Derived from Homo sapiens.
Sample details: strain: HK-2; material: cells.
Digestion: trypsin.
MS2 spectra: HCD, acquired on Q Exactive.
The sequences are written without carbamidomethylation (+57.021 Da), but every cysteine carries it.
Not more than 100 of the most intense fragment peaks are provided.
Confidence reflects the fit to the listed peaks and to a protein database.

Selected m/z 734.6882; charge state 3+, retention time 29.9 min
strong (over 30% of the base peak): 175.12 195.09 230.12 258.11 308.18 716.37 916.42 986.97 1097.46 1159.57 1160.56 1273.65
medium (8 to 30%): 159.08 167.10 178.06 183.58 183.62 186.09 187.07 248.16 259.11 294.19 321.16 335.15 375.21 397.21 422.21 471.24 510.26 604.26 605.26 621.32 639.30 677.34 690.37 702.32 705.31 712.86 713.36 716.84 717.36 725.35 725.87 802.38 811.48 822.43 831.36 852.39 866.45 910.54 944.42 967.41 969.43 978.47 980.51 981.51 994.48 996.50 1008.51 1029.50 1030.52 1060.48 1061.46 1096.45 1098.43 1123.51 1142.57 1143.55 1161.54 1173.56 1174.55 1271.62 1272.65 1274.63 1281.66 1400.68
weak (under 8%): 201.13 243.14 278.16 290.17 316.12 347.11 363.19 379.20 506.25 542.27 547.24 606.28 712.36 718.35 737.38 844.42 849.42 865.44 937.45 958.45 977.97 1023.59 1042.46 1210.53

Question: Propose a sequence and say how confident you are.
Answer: TQGSGENKEEIINYEFDTK, near certain

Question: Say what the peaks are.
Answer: 248.16: y2, 363.19: y3, 510.26: y4, 639.30: y5, 916.42: y7, 1029.50: y8, 1142.57: y9, 1271.62: y10, 958.45: y16++, 986.97: y17++, 230.12: b2, 802.38: b8, 1060.48: b10, 1173.56: b11, 1400.68: b13, 506.25: y8-H2O++, 977.97: y17-H2O++, 978.47: y17-NH3++, 1042.46: b10-H2O, 969.43: b17-NH3++

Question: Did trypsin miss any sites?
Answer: 1; cleavage was missed after K8.

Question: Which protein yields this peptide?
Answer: Signal peptide peptidase (HM13, Q8TCT9), residues 143 to 161.

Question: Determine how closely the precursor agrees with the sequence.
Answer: The calculated m/z equals 734.6781; accordingly, the error equals +13.8 ppm.